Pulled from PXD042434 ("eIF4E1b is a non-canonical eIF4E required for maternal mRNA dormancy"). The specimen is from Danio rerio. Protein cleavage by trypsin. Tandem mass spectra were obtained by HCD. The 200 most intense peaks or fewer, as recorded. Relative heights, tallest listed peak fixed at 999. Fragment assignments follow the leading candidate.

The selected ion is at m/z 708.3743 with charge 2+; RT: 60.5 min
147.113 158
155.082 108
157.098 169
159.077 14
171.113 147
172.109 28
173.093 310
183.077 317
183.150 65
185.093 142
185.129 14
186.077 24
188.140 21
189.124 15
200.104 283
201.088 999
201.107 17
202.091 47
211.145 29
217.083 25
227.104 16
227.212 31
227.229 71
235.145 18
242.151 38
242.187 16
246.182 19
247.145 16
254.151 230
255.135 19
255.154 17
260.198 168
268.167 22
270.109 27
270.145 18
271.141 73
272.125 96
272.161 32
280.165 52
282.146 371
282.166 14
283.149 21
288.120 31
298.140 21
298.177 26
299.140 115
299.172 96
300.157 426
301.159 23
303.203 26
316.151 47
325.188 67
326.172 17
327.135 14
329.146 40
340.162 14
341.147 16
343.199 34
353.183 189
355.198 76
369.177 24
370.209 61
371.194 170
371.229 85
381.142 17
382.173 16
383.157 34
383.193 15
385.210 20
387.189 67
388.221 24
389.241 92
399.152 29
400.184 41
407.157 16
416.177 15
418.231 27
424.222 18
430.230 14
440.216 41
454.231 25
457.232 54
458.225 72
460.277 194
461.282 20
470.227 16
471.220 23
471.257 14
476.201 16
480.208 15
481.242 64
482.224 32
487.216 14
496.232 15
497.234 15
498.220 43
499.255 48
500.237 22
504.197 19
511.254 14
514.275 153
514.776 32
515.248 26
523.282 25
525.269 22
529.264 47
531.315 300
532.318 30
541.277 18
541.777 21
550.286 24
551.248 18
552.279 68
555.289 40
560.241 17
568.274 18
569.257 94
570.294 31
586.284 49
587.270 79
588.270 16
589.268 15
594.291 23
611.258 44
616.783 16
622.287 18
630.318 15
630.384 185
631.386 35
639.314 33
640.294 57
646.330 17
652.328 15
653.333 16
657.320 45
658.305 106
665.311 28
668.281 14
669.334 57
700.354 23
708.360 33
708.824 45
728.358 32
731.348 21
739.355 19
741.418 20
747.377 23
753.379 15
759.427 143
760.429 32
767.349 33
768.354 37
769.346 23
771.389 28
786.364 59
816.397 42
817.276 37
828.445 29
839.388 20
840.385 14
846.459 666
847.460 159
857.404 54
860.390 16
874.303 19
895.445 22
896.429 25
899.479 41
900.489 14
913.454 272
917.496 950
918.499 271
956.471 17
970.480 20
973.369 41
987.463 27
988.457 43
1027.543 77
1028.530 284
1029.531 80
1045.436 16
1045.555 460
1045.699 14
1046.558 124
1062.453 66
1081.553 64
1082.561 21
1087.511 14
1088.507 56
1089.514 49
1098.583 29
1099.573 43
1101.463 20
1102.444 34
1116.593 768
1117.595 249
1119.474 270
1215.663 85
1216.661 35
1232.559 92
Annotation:
ion	m/z
y1 +K	147.113
y2 +I	260.198
y3 +E	389.241
y4 +A	460.277
y5 +A	531.315
y6 +V	630.384
y7 +E	759.427
y8 +S	846.459
y9 +A	917.496
y10 +Q	1045.555
y10++	523.282
y11 +A	1116.593
y12 +V	1215.663
b2 +EA	201.088
b3 +V	300.157
b4 +A	371.194
b5 +Q	499.255
b6 +A	570.294
b7 +S	657.320
b8 +E	786.364
b10 +VA	956.471
y2-H2O	242.187
y3-H2O	371.229
y7-H2O	741.418
y8-H2O	828.445
y9-H2O	899.479
y10-H2O	1027.543
y10-NH3	1028.530
y10-H2O++	514.275
y11-H2O	1098.583
y11-NH3	1099.573
y11-NH3++	550.286
b2-H2O	183.077
b3-H2O	282.146
b4-H2O	353.183
b5-H2O	481.242
b5-NH3	482.224
b6-H2O	552.279
b7-H2O	639.314
b7-NH3	640.294
b8-H2O	768.354
a2	173.093
a3	272.161
a4	343.199
a5	471.257
internal AS	159.077
internal AV	171.113
internal AQ-CO	172.109
internal AQ	200.104
internal SE	217.083
internal AVA	242.151
internal ASE-H2O	270.109
internal AQA	271.141
internal AAE	272.125
internal ASE	288.120
internal SEV-H2O	298.140
internal VAQ	299.172
internal SEV	316.151
internal AVAQ	370.209
internal AAEI	385.210
internal ASEV	387.189
internal QASE	416.177
internal AQ isotope	201.107
b2 isotope	202.091
b3-H2O isotope	283.149
b3 isotope	301.159
y4 isotope	461.282
y10-H2O++ isotope	514.776
y5 isotope	532.318
y6 isotope	631.386
y7 isotope	760.429
y8 isotope	847.460
y9-H2O isotope	900.489
y9 isotope	918.499
y10-NH3 isotope	1029.531
y10 isotope	1046.558
y11 isotope	1117.595
y12 isotope	1216.661
Hits:
- EAVAQASEVAAEIK (prob. 99%)
PTMs: none
Elemental formula: C60H102N16O23
Calculated mass: 1414.7304 Da
Mass error: +2.6 ppm
Matched intensity: 69%
Cleavages seen: 12 of 13
Source protein: Nucleolar protein 56 (nop56, Q6DRE5)
Taxon: Danio rerio
Observed mass: 1414.734 Da